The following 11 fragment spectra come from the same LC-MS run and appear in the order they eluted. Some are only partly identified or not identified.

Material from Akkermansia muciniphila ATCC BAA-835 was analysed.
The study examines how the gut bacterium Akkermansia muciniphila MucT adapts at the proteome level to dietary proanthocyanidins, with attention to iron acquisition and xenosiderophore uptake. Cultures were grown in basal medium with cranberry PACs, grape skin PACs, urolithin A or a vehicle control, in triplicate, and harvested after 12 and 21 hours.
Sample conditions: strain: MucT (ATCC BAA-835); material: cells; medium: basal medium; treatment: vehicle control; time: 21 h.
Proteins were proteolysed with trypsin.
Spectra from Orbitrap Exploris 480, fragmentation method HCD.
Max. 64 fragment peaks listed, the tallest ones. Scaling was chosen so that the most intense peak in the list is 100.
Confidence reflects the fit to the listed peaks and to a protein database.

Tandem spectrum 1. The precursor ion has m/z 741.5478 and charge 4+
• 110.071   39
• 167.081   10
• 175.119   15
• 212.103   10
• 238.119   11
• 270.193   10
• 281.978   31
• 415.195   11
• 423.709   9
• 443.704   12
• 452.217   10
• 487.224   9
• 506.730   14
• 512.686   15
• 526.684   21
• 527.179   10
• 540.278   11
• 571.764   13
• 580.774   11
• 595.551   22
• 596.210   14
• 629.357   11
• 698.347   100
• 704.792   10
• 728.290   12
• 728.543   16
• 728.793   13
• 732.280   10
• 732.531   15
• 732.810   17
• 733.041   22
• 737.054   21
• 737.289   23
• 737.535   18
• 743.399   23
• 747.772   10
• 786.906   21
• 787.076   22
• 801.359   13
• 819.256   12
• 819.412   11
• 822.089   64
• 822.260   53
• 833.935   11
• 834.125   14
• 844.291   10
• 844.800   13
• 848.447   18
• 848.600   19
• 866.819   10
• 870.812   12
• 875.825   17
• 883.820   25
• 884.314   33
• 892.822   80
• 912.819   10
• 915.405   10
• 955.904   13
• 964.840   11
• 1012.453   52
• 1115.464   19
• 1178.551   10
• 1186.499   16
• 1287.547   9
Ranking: no peptide assigned

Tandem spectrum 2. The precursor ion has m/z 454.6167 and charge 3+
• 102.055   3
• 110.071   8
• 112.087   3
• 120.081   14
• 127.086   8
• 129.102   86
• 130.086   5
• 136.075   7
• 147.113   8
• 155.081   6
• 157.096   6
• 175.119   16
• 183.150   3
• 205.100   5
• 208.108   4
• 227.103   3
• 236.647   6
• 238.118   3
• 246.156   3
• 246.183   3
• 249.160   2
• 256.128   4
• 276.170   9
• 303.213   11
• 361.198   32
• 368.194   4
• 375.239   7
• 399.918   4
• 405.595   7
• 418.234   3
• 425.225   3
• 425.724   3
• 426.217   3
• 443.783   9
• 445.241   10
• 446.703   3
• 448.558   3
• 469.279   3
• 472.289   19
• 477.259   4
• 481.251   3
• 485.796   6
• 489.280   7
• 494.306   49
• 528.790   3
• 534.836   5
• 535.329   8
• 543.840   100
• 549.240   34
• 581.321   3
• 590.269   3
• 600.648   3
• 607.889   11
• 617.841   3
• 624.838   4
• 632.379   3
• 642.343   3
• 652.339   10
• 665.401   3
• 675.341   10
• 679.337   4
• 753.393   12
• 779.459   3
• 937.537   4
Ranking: {"FKVTGTGKVLRR": "moderate, 80%"}
Peak annotations:
- y10++, 543.84
- y9++, 494.31
- y1+, 175.12
- imm. F, 120.08
- y11++, 607.89
- y8++, 443.78
- b2+, 276.17
- y10-NH3++, 535.33
- y11+++, 405.60
- b3+, 375.24
- y9-NH3++, 485.80
- y10-H2O++, 534.84
- imm. R-NH3, 112.09

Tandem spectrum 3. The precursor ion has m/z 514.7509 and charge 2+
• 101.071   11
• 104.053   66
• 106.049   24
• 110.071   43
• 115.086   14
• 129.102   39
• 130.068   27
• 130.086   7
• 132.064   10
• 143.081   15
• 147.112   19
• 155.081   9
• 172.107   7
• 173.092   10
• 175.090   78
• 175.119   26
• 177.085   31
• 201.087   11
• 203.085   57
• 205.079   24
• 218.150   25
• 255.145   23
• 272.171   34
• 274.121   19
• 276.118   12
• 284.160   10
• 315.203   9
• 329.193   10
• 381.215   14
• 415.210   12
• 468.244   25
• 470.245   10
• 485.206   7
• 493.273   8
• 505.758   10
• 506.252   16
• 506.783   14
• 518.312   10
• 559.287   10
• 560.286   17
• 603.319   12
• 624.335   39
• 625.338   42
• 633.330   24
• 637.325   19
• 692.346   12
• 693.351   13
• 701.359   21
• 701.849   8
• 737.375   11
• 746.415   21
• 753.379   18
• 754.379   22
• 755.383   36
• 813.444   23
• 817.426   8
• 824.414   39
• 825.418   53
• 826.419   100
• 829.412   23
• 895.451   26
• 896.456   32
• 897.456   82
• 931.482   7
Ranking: unidentified
Seems to contain ions of: MAAEGVSYAK [z=2] - y1+ 147.11, b2+ 203.09, y2+ 218.15, b3+ 274.12, y3+ 381.22, y4+ 468.24, y6+ 624.34, y7+ 753.38, y8+ 824.41, y9+ 895.45

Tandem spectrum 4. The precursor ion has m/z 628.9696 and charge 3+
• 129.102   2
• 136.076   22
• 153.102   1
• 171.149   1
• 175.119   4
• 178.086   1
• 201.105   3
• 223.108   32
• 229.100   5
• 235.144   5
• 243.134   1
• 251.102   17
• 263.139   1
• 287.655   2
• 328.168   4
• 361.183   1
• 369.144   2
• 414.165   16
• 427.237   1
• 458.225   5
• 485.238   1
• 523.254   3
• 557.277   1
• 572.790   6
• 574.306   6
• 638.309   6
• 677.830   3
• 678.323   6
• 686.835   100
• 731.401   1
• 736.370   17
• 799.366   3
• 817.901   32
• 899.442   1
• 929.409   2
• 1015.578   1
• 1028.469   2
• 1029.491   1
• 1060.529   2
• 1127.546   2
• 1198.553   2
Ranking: {"SGGGIGLCTLPGLDCEQHK": "low, 55%"}
Peak annotations:
- y4-H2O+, 523.25
- y1-H2O+, 129.10
- y8+, 929.41
- y18++, 899.44

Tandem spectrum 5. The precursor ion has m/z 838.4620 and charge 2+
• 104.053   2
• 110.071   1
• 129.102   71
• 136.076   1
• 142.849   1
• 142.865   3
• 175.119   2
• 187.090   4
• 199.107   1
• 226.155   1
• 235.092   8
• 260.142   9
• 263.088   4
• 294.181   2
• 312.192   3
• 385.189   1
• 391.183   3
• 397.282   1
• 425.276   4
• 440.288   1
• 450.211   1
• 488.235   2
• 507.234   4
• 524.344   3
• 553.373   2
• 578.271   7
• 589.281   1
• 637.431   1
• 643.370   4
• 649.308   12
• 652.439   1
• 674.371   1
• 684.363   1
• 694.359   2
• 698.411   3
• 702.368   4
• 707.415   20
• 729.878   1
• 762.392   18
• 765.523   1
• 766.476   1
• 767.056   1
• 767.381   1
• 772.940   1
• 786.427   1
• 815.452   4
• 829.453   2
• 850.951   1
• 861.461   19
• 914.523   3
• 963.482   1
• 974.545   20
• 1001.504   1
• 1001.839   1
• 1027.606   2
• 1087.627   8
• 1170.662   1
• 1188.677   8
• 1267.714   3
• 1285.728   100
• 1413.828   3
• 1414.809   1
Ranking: unassigned

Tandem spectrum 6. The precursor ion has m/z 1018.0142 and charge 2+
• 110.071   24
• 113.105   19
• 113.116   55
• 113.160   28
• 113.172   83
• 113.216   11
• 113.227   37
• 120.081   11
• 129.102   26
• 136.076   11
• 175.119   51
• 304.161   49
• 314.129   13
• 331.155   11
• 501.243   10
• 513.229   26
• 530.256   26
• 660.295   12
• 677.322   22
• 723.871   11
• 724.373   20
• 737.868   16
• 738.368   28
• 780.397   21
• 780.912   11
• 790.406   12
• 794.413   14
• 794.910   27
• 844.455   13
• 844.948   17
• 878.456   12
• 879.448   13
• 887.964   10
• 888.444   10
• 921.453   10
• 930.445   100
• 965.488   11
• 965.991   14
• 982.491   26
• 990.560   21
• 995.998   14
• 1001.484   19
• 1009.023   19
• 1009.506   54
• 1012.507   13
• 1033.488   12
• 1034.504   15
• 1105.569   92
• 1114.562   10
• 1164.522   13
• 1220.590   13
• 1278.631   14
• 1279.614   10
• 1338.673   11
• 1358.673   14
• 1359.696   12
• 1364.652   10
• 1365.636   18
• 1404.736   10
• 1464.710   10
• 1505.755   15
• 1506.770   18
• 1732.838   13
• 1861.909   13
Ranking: none found

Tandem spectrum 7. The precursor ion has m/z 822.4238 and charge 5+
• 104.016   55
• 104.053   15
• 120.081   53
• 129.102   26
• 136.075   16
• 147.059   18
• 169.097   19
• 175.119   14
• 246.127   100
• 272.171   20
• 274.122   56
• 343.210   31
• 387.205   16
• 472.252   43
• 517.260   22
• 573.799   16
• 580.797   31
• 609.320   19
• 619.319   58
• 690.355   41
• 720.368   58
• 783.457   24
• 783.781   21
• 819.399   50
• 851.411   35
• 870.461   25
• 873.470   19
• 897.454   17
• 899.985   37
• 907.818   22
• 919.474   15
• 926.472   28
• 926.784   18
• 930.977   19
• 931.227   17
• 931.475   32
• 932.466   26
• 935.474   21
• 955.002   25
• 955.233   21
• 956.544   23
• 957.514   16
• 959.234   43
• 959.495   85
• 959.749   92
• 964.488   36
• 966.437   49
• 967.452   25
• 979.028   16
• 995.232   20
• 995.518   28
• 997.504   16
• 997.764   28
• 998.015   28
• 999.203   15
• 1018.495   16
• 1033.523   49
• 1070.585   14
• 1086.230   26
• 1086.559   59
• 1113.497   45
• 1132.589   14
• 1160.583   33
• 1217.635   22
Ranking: unknown

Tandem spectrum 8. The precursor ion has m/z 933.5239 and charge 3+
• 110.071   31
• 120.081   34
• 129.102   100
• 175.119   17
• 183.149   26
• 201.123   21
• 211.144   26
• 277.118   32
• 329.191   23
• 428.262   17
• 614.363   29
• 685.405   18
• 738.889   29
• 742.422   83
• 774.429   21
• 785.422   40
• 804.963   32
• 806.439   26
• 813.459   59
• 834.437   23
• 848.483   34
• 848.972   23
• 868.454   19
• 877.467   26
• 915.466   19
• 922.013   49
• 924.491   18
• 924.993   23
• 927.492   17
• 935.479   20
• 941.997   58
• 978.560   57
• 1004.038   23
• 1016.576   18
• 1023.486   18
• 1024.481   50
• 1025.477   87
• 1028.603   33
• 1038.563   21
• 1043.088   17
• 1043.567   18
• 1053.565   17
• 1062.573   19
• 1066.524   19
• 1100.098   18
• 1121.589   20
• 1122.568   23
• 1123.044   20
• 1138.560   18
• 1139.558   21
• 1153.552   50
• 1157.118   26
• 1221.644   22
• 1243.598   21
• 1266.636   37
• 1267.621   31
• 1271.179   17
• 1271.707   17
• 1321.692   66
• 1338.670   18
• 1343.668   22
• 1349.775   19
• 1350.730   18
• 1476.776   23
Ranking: unknown

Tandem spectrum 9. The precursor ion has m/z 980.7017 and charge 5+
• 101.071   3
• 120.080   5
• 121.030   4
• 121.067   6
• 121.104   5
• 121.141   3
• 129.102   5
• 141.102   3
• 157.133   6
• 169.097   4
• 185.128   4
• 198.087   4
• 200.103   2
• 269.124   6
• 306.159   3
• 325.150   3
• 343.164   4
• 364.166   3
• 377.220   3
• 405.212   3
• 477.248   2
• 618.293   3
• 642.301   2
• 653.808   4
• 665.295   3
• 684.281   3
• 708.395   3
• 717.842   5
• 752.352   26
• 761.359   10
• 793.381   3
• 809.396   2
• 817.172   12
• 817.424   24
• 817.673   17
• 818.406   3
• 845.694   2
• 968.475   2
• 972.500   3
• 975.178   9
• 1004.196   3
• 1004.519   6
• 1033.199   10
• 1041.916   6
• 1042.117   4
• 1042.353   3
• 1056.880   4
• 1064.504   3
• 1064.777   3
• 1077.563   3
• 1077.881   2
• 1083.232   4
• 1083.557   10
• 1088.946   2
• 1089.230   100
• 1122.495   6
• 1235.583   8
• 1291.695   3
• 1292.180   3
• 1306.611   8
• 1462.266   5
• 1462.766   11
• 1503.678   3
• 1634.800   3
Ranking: unassigned

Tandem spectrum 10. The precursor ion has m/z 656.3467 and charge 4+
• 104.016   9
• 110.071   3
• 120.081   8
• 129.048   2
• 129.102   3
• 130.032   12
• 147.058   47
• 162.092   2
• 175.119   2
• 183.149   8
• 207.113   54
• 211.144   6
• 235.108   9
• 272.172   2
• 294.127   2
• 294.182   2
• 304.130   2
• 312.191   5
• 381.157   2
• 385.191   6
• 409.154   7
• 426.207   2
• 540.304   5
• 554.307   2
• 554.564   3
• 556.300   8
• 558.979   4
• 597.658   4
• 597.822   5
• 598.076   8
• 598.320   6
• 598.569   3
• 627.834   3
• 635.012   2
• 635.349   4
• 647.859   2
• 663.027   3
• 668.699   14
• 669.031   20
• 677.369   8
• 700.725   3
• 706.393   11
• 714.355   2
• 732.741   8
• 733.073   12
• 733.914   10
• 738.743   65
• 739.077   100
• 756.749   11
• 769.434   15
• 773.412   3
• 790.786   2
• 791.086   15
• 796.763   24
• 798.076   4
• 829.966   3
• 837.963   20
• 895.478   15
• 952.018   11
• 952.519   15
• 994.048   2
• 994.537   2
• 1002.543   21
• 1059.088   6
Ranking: no peptide assigned

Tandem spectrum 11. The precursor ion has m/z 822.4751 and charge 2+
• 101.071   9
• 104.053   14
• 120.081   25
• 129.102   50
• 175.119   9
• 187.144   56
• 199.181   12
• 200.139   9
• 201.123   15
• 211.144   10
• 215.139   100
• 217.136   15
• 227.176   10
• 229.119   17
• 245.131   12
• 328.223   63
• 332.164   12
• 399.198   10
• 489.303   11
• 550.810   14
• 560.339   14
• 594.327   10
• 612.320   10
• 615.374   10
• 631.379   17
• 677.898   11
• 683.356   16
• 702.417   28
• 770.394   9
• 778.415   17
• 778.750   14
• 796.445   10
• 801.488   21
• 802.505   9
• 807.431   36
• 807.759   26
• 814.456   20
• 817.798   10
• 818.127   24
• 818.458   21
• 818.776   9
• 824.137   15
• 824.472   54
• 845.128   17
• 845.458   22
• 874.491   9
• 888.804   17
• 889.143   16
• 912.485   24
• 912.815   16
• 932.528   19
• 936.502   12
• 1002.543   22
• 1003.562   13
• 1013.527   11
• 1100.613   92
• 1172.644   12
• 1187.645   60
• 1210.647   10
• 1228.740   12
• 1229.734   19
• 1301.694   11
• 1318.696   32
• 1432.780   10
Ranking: none found
Seems to contain ions of: TLLMSPAMVAAAALTGK [z=2] - b2+ 215.14, b3+ 328.22, y5+ 489.30, y6+ 560.34, y7+ 631.38, y8+ 702.42, y9+ 801.49, y10+ 932.53, y11+ 1003.56, y12+ 1100.61, y13+ 1187.65